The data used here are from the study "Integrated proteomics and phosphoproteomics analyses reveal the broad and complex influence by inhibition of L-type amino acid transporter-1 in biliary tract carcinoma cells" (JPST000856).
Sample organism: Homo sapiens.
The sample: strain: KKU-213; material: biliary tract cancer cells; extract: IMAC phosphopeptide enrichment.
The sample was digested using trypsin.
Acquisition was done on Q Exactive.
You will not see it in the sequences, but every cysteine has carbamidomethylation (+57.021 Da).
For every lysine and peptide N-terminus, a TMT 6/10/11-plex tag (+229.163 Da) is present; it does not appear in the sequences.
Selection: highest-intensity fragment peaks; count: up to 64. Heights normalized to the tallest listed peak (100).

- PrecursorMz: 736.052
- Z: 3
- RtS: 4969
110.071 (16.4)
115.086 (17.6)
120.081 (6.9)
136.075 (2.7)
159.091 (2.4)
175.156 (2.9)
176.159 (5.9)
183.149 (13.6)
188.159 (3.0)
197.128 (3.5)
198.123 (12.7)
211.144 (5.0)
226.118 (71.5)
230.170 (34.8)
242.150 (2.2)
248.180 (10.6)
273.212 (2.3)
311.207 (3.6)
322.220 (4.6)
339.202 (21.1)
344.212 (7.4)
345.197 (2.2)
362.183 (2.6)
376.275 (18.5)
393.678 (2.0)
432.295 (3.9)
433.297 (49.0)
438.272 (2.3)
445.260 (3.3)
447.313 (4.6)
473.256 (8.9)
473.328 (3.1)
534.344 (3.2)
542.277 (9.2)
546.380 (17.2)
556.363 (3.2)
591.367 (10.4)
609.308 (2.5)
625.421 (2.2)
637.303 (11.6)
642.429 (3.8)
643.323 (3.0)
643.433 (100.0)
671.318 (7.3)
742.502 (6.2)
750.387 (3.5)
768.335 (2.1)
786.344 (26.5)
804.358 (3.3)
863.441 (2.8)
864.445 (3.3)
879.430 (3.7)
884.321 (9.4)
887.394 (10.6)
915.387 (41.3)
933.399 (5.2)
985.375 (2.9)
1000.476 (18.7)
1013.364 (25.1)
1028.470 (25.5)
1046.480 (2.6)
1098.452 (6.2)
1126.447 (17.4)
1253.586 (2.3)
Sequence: NES[+79.9663]EDEIPQLVPIGK
Confidence in the match: almost certain, 99%
Close rivals: -
PTMs: phosphorylation on S3
Elemental formula: C88[13C]8H159N20[15N]2O34P
Theoretical neutral mass: 2205.1336 Da
Share of listed intensity explained: 75%
Cleavages seen: 10 of 14
Taxon: Homo sapiens
Precursor neutral mass: 2205.134 Da
Specificity: one end was not made by the enzyme
Peak labels: 376.275 is y1 +K; 433.297 is y2 +G; 546.380 is y3 +I; 643.433 is y4 +P; 322.220 is y4 2+; 742.502 is y5 +V; 344.212 is b1 +N; 473.256 is b2 +E; 884.321 is b5 +S[+79.9663]ED; 1013.364 is b6 +E; 1126.447 is b7 +I; 625.421 is y4-H2O; 542.277 is b3-H3PO4; 671.318 is b4-H3PO4; 786.344 is b5-H3PO4; 915.387 is b6-H3PO4; 1028.470 is b7-H3PO4; 1253.586 is b9-H3PO4; 445.260 is a2; 985.375 is a6; 1098.452 is a7; 183.149 is int. IP-CO; 197.128 is int. VP; 198.123 is int. PQ-CO; 211.144 is int. IP; 226.118 is int. PQ; 242.150 is int. QL; 339.202 is int. IPQ; 438.272 is int. PQLV; 230.170 is cleaved tag